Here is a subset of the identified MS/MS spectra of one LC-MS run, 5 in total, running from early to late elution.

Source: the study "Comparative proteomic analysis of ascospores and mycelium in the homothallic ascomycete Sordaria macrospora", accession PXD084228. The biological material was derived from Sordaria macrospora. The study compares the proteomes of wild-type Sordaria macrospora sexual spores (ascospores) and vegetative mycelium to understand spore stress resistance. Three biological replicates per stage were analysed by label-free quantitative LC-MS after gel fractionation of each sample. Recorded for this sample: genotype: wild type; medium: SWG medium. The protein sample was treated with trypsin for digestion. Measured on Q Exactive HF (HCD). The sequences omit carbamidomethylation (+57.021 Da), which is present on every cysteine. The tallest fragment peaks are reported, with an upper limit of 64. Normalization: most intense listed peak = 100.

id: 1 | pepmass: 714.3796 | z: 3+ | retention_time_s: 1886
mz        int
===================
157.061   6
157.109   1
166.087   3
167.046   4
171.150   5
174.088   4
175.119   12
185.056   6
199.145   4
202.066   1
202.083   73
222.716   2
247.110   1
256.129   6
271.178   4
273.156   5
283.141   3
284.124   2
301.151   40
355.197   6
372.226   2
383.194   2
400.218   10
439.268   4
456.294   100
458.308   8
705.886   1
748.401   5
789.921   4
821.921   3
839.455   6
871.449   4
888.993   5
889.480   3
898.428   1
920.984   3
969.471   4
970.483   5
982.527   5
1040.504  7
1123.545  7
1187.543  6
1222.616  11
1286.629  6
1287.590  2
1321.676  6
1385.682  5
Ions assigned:
ion	m/z
y4	456.294
b2	202.083
b3	301.151
y1	175.119
b4	400.218
y16-CH4SO++	839.455
b2-NH3	185.056
y17-CH4SO++	888.993
a3	273.156
y14++	748.401
y9	982.527
internal VV-CO	171.150
y16++	871.449
y15-CH4SO++	789.921
internal VV	199.145
y4-NH3	439.268
y2-NH3	271.178
a2	174.088
y17++	920.984
y15++	821.921
b3-H2O	283.141
a4	372.226
b4-NH3	383.194
b3-NH3	284.124
internal VM[Oxidation]	247.110
y1-H2O	157.109
Possible peptides:
  SNVVVM[Oxidation]AATNRPNSIDPALR [90%]

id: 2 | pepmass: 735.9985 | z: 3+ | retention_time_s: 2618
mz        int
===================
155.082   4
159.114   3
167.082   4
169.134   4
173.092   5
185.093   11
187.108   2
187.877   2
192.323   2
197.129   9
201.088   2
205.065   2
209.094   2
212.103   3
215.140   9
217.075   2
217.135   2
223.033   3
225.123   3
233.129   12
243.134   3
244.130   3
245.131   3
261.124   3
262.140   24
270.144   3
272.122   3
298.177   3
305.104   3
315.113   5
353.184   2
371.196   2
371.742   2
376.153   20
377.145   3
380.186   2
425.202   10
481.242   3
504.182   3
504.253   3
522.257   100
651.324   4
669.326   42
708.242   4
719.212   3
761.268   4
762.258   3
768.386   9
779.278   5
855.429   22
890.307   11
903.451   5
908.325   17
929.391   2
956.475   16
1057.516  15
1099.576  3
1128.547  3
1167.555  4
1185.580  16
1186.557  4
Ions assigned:
ion	m/z
y4	522.257
y5	669.326
y2	262.140
y7	855.429
internal PYD	376.153
b9	908.325
y11	1185.580
y8	956.475
y9	1057.516
internal PY-CO	233.129
b9-H2O	890.307
y3	425.202
internal EI-CO	215.140
y6	768.386
b2	173.092
b8	779.278
b3-H2O	315.113
b8-H2O	761.268
y5-H2O	651.324
y11-H2O	1167.555
b7	708.242
b2-H2O	155.082
internal EI	243.134
y4-H2O	504.253
internal PY	261.124
b8-NH3	762.258
internal FP	245.131
internal SV-CO	159.114
b5	504.182
y2-H2O	244.130
internal EI-H2O	225.123
y10	1128.547
internal M[Oxidation]G	205.065
internal FP-CO	217.135
internal GAEI	371.196
internal AE	201.088
internal SV	187.108
Possible peptides:
  ATCGNM[Oxidation]GAEIGATTSVFPYDK [99%]

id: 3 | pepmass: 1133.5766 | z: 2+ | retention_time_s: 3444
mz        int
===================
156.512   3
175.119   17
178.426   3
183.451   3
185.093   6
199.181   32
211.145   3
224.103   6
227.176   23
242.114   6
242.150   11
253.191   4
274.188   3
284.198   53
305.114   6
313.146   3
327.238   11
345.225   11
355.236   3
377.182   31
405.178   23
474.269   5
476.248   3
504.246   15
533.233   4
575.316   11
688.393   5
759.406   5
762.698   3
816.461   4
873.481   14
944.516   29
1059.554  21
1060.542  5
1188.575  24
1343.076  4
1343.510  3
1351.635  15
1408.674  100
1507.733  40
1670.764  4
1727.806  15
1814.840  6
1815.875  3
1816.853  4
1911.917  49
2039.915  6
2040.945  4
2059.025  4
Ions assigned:
ion	m/z
y13	1408.674
b3	284.198
y18	1911.917
y14	1507.733
a2	199.181
internal GYVG	377.182
y9	944.516
y11	1188.575
internal PSGY	405.178
b2	227.176
y10	1059.554
y1	175.119
y12	1351.635
internal PSGYV	504.246
y16	1727.806
y8	873.481
a4	327.238
y3	345.225
y5	575.316
internal QL	242.150
y17	1814.840
internal PSG-H2O	224.103
internal PSG	242.114
internal PS	185.093
y6	688.393
y4	474.269
b8	759.406
b11-H2O	1060.542
y7	816.461
y2	274.188
b4	355.236
Possible peptides:
  LIGAPSGYVGYEDAGQLTEAVR [99%]

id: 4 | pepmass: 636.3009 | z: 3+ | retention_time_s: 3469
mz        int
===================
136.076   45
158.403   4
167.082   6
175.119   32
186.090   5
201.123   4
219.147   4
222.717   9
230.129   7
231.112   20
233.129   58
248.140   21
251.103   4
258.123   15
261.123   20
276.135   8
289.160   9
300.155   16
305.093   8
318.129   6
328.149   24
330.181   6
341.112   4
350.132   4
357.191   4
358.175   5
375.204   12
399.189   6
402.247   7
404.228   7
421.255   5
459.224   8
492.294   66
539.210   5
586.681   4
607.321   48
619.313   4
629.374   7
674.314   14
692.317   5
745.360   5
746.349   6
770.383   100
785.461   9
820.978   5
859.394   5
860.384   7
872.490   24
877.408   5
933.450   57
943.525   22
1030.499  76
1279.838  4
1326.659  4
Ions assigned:
ion	m/z
y6	770.383
y8	1030.499
y4	492.294
internal PY-CO	233.129
y7	933.450
y5	607.321
imm. Y	136.076
y1	175.119
a2	248.140
internal PY	261.123
b2-H2O	258.123
b6-H2O	674.314
b3	375.204
b2	276.135
b4-NH3	459.224
b8-NH3	860.384
y3-NH3	404.228
internal TTD	318.129
y3	421.255
b3-NH3	358.175
b7-H2O	745.360
b8-H2O	859.394
b8	877.408
internal VT	201.123
b3-H2O	357.191
Possible peptides:
  QFVTTDANPYYDAFVR [90%]

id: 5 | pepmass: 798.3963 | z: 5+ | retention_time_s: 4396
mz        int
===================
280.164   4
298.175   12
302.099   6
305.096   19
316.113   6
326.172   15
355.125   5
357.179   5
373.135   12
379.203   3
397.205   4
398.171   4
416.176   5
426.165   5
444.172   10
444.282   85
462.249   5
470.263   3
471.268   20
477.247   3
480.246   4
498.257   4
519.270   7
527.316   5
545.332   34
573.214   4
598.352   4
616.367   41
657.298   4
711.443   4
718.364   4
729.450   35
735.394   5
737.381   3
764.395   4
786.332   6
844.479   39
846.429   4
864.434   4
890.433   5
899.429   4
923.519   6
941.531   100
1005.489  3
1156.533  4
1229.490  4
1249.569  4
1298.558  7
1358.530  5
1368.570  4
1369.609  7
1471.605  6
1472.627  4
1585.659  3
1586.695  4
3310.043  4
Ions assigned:
ion	m/z
y9	941.531
y4	444.282
y6	616.367
y8	844.479
y7	729.450
y5	545.332
y9++	471.268
internal PDL	326.172
b4	373.135
internal PIS	298.175
b5	444.172
internal PHING	519.270
b3	316.113
internal DEG	302.099
y9-H2O	923.519
internal PHIN	462.249
b4-H2O	355.125
y5-H2O	527.316
b5-H2O	426.165
a5	416.176
internal EIN	357.179
b6	573.214
y7-H2O	711.443
internal PDLAT	498.257
y6-H2O	598.352
internal PDLA	397.205
internal PIS-H2O	280.164
b14	1585.659
internal IEIN	470.263
internal LEPH	477.247
Possible peptides:
  ADEGAEYDQHIEINLNELEPHINGPFTPDLATPISK [90%]